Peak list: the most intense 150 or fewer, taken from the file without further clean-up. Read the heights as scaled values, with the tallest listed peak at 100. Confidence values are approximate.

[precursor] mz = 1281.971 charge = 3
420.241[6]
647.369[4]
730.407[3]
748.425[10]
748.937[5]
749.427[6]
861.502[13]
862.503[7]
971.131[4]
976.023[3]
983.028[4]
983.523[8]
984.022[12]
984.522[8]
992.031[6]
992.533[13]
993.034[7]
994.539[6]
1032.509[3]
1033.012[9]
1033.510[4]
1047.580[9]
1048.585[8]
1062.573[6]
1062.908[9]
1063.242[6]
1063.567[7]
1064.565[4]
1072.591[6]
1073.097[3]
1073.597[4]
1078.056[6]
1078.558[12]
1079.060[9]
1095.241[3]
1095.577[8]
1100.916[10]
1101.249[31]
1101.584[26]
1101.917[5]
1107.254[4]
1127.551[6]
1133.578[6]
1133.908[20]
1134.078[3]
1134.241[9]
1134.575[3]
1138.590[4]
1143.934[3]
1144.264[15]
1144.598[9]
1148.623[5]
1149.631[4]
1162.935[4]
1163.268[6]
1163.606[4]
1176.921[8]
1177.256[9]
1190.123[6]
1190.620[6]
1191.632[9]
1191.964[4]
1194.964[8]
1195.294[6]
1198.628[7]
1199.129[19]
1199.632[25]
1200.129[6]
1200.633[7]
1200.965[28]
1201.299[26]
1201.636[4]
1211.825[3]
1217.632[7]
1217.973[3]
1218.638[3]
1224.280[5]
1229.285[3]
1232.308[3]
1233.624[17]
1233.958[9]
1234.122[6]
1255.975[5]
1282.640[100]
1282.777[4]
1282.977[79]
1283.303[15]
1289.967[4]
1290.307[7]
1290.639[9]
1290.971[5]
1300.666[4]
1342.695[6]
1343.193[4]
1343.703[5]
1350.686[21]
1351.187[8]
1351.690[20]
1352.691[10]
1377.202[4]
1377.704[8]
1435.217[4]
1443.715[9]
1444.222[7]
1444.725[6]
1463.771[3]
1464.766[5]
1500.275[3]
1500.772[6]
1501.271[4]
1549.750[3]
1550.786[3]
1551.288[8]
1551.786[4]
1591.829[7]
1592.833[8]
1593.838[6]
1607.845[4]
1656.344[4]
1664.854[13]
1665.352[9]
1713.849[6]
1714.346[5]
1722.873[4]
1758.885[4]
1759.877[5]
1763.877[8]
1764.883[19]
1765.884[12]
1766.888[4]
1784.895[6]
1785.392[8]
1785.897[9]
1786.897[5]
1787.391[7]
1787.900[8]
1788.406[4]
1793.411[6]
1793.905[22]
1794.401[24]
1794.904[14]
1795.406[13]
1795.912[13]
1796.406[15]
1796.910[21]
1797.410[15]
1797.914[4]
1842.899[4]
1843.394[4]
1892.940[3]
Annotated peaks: 1199.63 y16-H3PO4++ 2nd isotope, 1350.69 b9, 1351.69 b9 isotope, 1199.13 y16-H3PO4++ isotope, 992.53 y12-H3PO4++ isotope, 861.50 b5, 1078.56 y14-H3PO4++ isotope, 1352.69 b9 2nd isotope, 1047.58 b6, 1079.06 y14-H3PO4++ 2nd isotope, 1763.88 b13, 1048.59 b6 isotope, 1592.83 b11 isotope, 993.03 y12-H3PO4++ 2nd isotope, 862.50 b5 isotope, 1198.63 y16-H3PO4++, 1591.83 b11, 994.54 y6, 420.24 b1, 992.03 y12-H3PO4++, 1078.06 y14-H3PO4++, 1593.84 b11 2nd isotope, 1200.13 y16-H3PO4++ 3rd isotope, 1148.62 b7, 1464.77 b10 isotope, 647.37 b3, 1722.87 y9, 1149.63 b7 isotope, 730.41 b4-H2O, 1463.77 b10, 1032.51 y12-NH3++
Possible identities:
1. (tmtpro)-DNLTLWTSDLQGDQTEEK(tmtpro)S(ph)K(tmtpro)DEGLE (95%)
Elemental formula: C143[13C]21H263N34[15N]6O62P | Calculated monoisotopic mass: 3842.8921 Da | Matched intensity: 20% | Backbone bonds with an ion: 11 of 24 | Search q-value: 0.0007 | Measured neutral mass: 3842.891 Da

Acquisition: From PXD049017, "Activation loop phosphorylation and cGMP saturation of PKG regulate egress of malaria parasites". Biological source: Plasmodium falciparum 3D7. The sample: strain: 3D7; material: schizonts; treatment: compound 2 for 2 h then washout for 15 min; extract: phosphopeptides (SMOAC TiO2 and Fe-NTA), high pH reversed-phase fraction; tmt mix: PKG-GFP control, pkg T695A and pkg T695E lines (rapamycin treated), 3 biological x 2 technical replicates; fraction: 4. Proteolytic enzyme: trypsin. Setup: Orbitrap Eclipse, CID.